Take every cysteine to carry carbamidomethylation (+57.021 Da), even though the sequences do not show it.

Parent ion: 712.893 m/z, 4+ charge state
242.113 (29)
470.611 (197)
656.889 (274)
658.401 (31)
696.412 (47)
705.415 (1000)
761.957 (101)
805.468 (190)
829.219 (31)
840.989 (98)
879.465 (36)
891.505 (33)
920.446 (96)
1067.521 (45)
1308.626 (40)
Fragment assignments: y13^2+ at 656.889 | y14^2+ +P at 705.415 | y14^3+ at 470.611 | y15^2+ +L at 761.957 | y16^2+ +S at 805.468 | y17^2+ +A at 840.989 | y18^2+ +T at 891.505 | y24^3+ at 879.465 | b7 at 920.446 | b8 +F at 1067.521 | y14-18^2+ at 696.412 | b11-18 at 1308.626
Proposed peptide: VICRPYMFTASLPPAVAASTVTALRR
Posterior probability: 90%
Mods: only the fixed ones
Monoisotopic mass: 2847.5252 Da
Bond coverage: 8 of 25
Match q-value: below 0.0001
From protein: Serine palmitoyltransferase (spt, A0A0H3C7E9)
Protein positions: 265-290

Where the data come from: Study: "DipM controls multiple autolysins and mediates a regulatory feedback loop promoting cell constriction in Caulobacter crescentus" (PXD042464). Material from Caulobacter vibrioides was analysed. Conditions of this sample: strain: NA1000 derivative; material: cells; extract: anti-FLAG co-immunoprecipitation after formaldehyde crosslinking. The digesting enzyme was trypsin. For these measurements the instrument was Q Exactive Plus and fragmentation was done by HCD.